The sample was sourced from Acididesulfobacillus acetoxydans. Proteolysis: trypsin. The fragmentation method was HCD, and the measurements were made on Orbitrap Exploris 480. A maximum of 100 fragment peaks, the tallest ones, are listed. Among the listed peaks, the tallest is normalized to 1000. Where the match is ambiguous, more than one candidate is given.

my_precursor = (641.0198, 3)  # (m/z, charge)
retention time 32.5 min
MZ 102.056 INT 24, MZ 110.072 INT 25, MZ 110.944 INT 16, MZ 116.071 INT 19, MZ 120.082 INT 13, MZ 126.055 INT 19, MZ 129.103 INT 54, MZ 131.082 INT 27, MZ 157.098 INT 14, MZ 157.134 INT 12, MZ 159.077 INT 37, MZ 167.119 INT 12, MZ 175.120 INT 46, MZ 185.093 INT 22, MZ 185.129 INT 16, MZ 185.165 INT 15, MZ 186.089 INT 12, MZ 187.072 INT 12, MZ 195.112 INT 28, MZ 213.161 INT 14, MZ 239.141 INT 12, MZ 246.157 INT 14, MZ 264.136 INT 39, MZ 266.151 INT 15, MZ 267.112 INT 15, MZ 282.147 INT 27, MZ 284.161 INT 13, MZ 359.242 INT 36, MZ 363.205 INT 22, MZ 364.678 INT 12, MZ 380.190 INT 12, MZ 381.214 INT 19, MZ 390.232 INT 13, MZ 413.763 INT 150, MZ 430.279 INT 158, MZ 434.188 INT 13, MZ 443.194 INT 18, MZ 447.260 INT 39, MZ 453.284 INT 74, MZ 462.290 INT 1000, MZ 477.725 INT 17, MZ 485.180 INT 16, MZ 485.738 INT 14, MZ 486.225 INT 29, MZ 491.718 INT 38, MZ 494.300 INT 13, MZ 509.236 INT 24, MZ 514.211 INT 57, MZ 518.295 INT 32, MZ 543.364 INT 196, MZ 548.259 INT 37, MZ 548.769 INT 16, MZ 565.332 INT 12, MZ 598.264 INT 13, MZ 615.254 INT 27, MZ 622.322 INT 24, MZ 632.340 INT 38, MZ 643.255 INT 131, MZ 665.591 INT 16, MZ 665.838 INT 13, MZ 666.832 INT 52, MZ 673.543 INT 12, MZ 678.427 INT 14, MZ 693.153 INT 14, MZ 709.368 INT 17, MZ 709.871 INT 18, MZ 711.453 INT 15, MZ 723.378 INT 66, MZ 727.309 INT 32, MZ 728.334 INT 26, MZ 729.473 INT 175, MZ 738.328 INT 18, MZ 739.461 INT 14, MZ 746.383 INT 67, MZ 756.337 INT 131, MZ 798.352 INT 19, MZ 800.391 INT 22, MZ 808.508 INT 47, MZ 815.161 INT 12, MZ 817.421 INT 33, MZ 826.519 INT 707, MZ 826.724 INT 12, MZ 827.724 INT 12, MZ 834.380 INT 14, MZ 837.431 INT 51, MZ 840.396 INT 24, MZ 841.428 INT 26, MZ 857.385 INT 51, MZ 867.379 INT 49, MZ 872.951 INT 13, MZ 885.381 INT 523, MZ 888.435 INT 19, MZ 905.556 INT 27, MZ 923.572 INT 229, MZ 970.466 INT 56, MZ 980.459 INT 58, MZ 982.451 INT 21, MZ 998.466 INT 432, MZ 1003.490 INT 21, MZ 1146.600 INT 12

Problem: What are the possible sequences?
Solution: SASMHELELPPSVLAIAR, very high, 99%

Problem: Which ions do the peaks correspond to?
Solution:
ion	m/z
y1	175.120
y2	246.157
y3	359.242
y4	430.279
y5	543.364
y8	826.519
y8^2	413.763
y9	923.572
y9^2	462.290
b2	159.077
b5	514.211
b6	643.255
b7	756.337
b8	885.381
b8^2	443.194
b9	998.466
b10^2	548.259
b14^2	746.383
y7-18	711.453
y8-18	808.508
y9-18	905.556
y9-18^2	453.284
b7-18	738.328
b8-18^2	434.188
b9-18	980.459
a2	131.082
a8	857.385
a9	970.466
internal PS-28	157.098
internal LA-28	157.134
internal PP-28	167.119
internal PS	185.093
internal LA	185.129
internal VL-28	185.165
internal PP	195.112
internal VL	213.161
internal PPS-18	264.136
internal PSV-18	266.151
internal HE	267.112
internal PPS	282.147
internal PSV	284.161
internal PPSV	381.214
internal SMHE	485.180
internal PPSVL	494.300
internal HELE	509.236
imm(E)	102.056
imm(H)	110.072
Likely co-fragmented peptide: SEKTMQEKLAGELLDAANNAGGSVK [z=4] - y5 447.260, y6 518.295, y7 632.340, y9 817.421, y11 1003.490